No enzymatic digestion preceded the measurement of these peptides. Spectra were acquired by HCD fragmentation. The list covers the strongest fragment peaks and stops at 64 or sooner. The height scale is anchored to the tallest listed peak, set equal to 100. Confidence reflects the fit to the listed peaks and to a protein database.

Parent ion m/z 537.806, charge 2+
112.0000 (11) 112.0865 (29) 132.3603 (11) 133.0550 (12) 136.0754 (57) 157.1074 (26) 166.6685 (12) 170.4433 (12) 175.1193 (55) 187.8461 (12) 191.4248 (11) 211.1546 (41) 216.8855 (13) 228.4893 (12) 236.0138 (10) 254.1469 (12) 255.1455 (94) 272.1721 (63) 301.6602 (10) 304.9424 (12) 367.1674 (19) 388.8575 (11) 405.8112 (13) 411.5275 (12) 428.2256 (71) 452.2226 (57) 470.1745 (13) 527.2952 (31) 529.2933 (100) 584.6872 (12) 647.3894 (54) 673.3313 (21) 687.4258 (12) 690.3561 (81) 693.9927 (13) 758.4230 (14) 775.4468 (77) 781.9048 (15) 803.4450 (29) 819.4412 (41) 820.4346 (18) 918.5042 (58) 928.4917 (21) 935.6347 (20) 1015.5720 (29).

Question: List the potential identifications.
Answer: RVGDVYIPR (firm, 99%)

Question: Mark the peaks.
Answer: 112.0865 (immonium R-NH3), 136.0754 (immonium Y), 157.1074 (y1-H2O), 175.1193 (y1), 255.1455 (y2-NH3), 272.1721 (y2), 428.2256 (b4), 527.2952 (b5), 529.2933 (precursor-NH3^2), 647.3894 (y5), 673.3313 (b6-NH3), 690.3561 (b6), 775.4468 (a7), 803.4450 (b7), 819.4412 (y7), 918.5042 (y8)

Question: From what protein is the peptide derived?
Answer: Serine/arginine-rich splicing factor 2 (SRSF2, Q01130), residues 39 to 47; the same sequence is also encoded elsewhere (other genes: 1).